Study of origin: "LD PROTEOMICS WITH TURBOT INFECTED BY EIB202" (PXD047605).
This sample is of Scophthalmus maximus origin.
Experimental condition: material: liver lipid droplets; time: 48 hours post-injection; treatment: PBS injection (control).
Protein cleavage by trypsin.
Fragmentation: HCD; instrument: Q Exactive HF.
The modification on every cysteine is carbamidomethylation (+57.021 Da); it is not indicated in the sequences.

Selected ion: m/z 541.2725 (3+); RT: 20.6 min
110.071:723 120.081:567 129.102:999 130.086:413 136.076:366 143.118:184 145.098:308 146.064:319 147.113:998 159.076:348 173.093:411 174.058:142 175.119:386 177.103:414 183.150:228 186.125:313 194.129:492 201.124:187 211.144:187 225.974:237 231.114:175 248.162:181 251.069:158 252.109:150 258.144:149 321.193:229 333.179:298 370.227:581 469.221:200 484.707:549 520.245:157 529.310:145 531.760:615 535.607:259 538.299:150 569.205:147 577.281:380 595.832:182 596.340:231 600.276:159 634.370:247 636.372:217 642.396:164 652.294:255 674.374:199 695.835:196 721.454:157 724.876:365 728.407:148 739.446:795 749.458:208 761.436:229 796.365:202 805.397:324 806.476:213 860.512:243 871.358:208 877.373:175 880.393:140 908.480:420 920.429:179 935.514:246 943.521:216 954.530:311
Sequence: (ac)-MEEHVGASPLRPEK 0.99
Mods: acetylation on the N-terminus | Molecular formula: C69H112N20O23S | Monoisotopic mass: 1620.7930 Da | Matched intensity: 33% | Order not fixed by the main ion series: G6-S8, R11-E13
Peaks accounted for:
147.113,y1+
529.310,y4+
642.396,y5+
739.446,y6+
370.227,y6++
954.530,y9+
595.832,y11++
724.876,y13++
174.058,b1+
569.205,b4+
129.102,y1-H2O+
130.086,y1-NH3+
258.144,y2-H2O+
146.064,a1+
110.071,imm(H)